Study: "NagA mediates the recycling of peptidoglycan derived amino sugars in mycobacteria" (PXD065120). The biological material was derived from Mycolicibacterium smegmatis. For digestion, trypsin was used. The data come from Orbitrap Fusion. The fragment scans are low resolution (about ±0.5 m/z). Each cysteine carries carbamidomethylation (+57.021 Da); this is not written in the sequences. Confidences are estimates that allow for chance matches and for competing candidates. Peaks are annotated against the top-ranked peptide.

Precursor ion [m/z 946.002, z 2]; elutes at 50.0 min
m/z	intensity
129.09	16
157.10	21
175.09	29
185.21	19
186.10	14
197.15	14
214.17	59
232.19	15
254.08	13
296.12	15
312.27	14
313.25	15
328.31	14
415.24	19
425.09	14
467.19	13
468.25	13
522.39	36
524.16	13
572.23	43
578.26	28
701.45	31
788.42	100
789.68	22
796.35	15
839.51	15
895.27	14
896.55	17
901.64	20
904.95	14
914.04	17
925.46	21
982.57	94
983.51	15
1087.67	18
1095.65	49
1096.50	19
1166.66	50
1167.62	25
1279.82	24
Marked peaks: y1 at 175.09 | y6 at 578.26 | y8 at 788.42 | y9 at 925.46 | y10 at 982.57 | y11 at 1095.65 | y12 at 1166.66 | y13 at 1279.82 | y18^2 at 839.51 | y19^2 at 896.55 | b2 at 214.17 | b3 at 313.25 | b9 at 796.35 | y1-H2O at 157.10 | b2-NH3 at 197.15 | b3-NH3 at 296.12 | b5-NH3 at 467.19 | b6-NH3 at 524.16 | y10+i at 983.51 | y11+i at 1096.50 | y12+i at 1167.62
Likeliest peptide: VNVNGGAIAIGHPIGMSGAR
Posterior probability: 99%
Calculated mass: 1889.9894 Da | Explained intensity: 64% | Organism: Mycolicibacterium smegmatis | Neutral mass: 1889.989 Da | Order not fixed by the main ion series: N4-A7, P13-I14, G15-A19